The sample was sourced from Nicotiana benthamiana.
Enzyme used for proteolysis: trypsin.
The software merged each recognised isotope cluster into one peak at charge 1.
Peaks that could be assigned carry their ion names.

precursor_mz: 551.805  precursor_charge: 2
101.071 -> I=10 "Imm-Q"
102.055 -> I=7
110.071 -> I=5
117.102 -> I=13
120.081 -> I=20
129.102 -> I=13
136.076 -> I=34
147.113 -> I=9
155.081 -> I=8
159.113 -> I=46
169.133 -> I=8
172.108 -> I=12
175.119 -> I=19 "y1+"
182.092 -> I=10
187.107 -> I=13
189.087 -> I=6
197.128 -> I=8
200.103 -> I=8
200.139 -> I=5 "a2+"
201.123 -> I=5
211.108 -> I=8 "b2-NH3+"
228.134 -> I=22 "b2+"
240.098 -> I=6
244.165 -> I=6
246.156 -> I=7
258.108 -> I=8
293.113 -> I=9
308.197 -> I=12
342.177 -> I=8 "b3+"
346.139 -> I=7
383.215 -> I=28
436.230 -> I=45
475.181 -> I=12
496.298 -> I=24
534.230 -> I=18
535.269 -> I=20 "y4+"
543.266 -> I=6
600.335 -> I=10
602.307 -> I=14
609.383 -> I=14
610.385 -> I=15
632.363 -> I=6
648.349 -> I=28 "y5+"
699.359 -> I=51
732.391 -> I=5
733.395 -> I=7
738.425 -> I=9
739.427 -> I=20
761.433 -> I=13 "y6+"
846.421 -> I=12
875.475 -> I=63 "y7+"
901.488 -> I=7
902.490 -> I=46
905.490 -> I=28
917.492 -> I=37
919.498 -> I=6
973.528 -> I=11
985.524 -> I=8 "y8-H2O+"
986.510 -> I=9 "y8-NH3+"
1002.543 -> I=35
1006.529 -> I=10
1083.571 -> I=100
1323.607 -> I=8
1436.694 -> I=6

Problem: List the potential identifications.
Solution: VQNLLTVC[+57.0215]R
Probability correct: 0.99

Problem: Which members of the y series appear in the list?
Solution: y1, y4, y5, y6 and y7.

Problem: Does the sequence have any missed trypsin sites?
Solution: None.

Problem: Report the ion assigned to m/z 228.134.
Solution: The peak at m/z 228.134 comes from b2+, that is, the first 2 residues (VQ), charge 1+.